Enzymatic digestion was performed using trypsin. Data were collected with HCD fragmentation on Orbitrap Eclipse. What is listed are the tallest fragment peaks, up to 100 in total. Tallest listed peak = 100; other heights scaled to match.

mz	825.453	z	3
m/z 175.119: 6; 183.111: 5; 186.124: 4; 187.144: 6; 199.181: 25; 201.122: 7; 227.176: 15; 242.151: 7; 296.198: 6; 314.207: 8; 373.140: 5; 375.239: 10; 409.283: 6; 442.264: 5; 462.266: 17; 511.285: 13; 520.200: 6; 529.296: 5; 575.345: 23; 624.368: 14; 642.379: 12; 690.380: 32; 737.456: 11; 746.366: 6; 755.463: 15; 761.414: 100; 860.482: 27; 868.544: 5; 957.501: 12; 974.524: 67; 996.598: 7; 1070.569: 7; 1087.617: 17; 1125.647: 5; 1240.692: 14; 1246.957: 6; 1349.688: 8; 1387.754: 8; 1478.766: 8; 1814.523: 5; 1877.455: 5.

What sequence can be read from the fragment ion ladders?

Converting the precursor at m/z 825.453 (3+) to neutral mass gives 2473.337 Da.

From a start of water plus a proton (19.018), the y ions read from the C-terminal end:
y1 175.119: +156.101 = R
y3 375.239: +200.120 = a gap consistent with L/I + S, or T + V
y4 462.266: +87.027 = S
y5 575.345: +113.079 = L/I
y6 690.380: +115.035 = D
y7 761.414: +71.034 = A
y8 860.482: +99.068 = V
y9 974.524: +114.042 = N
y10 1087.617: +113.093 = L/I
y(n) 1478.766: +391.149 = an unassigned stretch
Spacing between the final y ion and MH+: 995.58 = an unassigned stretch

b series, read from the N-terminus, beginning at a proton (1.007):
b2 227.176: +226.169 = a mass that would fit L/I + L/I
b3 314.207: +87.031 = S
b(n) 642.379: +328.172 = an unassigned stretch
b(n) 755.463: +113.084 = L/I
b(n) 868.544: +113.081 = L/I
b(n) 996.598: +128.054 = Q
b(n) 1125.647: +129.049 = E
b(n) 1240.692: +115.045 = D
b(n) 1387.754: +147.062 = F

Result: {226.169}S{328.172}LLQEDFLNVADLS{200.120}R, incomplete where a mass is shown. Any L could be I.

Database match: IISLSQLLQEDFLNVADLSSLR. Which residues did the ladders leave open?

II weighs 226.168, for the gap of 226.169.
LSQ weighs 328.175, for the gap of 328.172.
SL weighs 200.116, for the gap of 200.120.
The whole peptide comes to 2473.343 Da, against 2473.337 measured.

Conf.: confident
Assignments: y1 (175.119), y3 (375.239), y4 (462.266), y5 (575.345), y6 (690.380), y7 (761.414), y8 (860.482), y9 (974.524), y10 (1087.617), y12 (1349.688), y13 (1478.766), b2 (227.176), b3 (314.207), b6 (642.379), b7 (755.463), b8 (868.544), b9 (996.598), b10 (1125.647), b11 (1240.692), b12 (1387.754), y9-NH3 (957.501), y10-NH3 (1070.569), b3-H2O (296.198), b4-H2O (409.283), b6-H2O (624.368), b7-H2O (737.456), a2 (199.181), internal IS-H2O (183.111), internal IS (201.122), internal QL (242.151), internal LSQL (442.264), internal QEDF (520.200)